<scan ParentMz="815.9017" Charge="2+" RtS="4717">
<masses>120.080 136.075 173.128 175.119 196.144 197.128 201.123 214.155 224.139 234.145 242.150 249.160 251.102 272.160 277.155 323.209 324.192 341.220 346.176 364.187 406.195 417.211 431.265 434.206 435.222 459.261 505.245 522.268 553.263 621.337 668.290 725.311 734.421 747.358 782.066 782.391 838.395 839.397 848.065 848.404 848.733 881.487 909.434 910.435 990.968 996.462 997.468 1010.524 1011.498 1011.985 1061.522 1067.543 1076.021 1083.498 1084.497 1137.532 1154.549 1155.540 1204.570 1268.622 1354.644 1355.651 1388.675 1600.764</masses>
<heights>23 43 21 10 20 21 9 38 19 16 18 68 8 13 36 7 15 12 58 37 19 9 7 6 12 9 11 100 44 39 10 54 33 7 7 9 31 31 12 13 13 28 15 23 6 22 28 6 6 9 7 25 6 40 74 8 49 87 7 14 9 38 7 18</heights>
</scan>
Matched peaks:
ion	m/z
F immonium	120.080
Y immonium	136.075
y2	234.145
int AIG	242.150
a2	249.160
int SIA	272.160
b2	277.155
b3-H2O	346.176
b3	364.187
y4	406.195
int YSIA	435.222
b4-H2O	459.261
y5	553.263
y6	668.290
y7	725.311
y8	838.395
y8 iso1	839.397
y9	909.434
y10	996.462
y11	1083.498
y14	1354.644
Possible peptides:
1. LYSIASSAIGDFGDSK | very strong, 99%
Mods: none; Chemical formula: C72H111N17O26; Calculated monoisotopic mass: 1629.7886 Da; Mass error: +0.1 ppm; Matched intensity: 40%; Bonds covered: 11 of 15; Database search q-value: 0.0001; Precursor neutral mass: 1629.789 Da; Residues whose order the peaks leave open: L1-Y2, I4-A5, G13-D14, S15-K16

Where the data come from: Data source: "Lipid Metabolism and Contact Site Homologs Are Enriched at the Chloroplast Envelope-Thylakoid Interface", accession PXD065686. The analysed material came from Lathyrus oleraceus. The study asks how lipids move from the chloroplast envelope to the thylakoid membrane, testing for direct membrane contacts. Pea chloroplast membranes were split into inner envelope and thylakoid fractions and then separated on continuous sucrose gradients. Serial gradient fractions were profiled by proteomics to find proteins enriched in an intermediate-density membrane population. Sample details: material: chloroplast membrane fraction; extract: sucrose gradient membrane fraction, in-gel tryptic digest. Cleaved with trypsin. MS/MS acquired on Orbitrap Eclipse.